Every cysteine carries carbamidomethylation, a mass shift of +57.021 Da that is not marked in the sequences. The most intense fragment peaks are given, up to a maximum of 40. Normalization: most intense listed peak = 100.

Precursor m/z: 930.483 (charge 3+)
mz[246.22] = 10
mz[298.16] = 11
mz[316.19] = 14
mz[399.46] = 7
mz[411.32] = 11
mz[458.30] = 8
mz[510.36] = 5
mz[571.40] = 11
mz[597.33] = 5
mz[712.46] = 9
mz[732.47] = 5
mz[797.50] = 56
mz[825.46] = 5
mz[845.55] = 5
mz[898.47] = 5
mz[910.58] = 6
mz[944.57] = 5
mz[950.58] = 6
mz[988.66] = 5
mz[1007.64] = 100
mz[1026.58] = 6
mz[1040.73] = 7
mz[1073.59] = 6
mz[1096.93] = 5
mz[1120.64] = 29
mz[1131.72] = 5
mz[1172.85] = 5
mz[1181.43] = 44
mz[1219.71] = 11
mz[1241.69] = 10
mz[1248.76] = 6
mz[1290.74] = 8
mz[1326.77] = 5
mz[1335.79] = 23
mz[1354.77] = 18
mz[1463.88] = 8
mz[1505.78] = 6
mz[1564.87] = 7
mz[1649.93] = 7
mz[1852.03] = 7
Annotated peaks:
- y2 +AR, 246.22
- y4 +PD, 458.30
- y5 +L, 571.40
- y7 +PE, 797.50
- y7^2+, 399.46
- y8 +I, 910.58
- y9 +P, 1007.64
- y10 +I, 1120.64
- y11 +Q, 1248.76
- y12 +S, 1335.79
- y13 +K, 1463.88
- y13^2+, 732.47
- y14 +W, 1649.93
- y16 +SD, 1852.03
- y18^2+ +EV, 1040.73
- y21^2+ +PAL, 1181.43
- b3 +EAD, 316.19
- b6 +LPA, 597.33
- b12, 1326.77
- b3-H2O, 298.16
Likeliest peptide: EADLPALEVSDWKSQIPIPELPDAR (99%)
Chemical formula: C125H197N31O41; Monoisotopic mass: 2788.4283 Da; Intensity explained: 72%; Bonds covered: 16 of 24

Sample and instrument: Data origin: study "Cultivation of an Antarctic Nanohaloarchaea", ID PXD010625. Cell pellet bead-beaten in RIPA buffer; proteins separated on 3-8% Tris-acetate gel, silver-stained, sliced by size range, reduced, alkylated, trypsin-digested in gel; nanoLC-MS/MS on Orbitrap Fusion Lumos. Recorded for this sample: run type: fraction series; organism: Candidatus Nanohaloarchaeum antarcticus with Halorubrum lacusprofundi (enrichment co-culture); material: cells (whole cell protein extract); extract: SDS-PAGE gel slice, in-gel trypsin digest; fraction: gel slice 52-95 kDa. The protease used was trypsin. The data come from Orbitrap Fusion Lumos. Fragment tolerance: 0.5 m/z.